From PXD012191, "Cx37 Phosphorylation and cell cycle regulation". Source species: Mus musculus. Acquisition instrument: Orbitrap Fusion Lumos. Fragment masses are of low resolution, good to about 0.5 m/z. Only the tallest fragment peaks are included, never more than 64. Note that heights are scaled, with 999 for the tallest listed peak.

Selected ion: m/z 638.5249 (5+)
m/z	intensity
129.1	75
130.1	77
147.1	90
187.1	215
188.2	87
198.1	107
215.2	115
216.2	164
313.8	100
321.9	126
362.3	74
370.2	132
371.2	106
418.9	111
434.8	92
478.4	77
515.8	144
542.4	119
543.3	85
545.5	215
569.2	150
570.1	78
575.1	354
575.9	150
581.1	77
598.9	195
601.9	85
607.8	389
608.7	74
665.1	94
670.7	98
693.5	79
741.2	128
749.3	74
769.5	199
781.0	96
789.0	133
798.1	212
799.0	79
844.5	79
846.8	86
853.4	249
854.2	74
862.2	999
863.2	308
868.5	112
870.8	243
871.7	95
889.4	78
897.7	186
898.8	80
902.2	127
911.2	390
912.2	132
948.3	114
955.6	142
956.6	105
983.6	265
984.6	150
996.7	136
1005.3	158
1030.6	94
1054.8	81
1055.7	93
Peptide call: LTSSRPPPFVNTAPQGGRKS[Phospho]PSRPNSSASK
Probability: 0.95
PTMs: phosphorylation on S20; Calculated mass: 3187.5888 Da; Mass error: -0.2 ppm; Intensity explained: 48%; Bonds covered: 10 of 29; From protein: Gap junction alpha-4 protein (Gja4, P28235); Residues: 300-329; Organism: Mus musculus
Assigned peaks:
147.1 → y1+
1030.6 → y10+
515.8 → y10++
911.2 → y17++
607.8 → y17+++
215.2 → b2+
545.5 → b5+
321.9 → b6++
370.2 → b7++
418.9 → b8++
983.6 → b9+
996.7 → b19++
129.1 → y1-H2O+
130.1 → y1-NH3+
216.2 → y2-H2O+
897.7 → y18-H3PO4++
1005.3 → y20-H3PO4++
187.1 → a2+
955.6 → a9+
598.9 → b11++ or y18-H3PO4+++
665.1 → y19+++ or b19+++
862.2 → y17-H3PO4++ or y16++
984.6 → b9+ 13C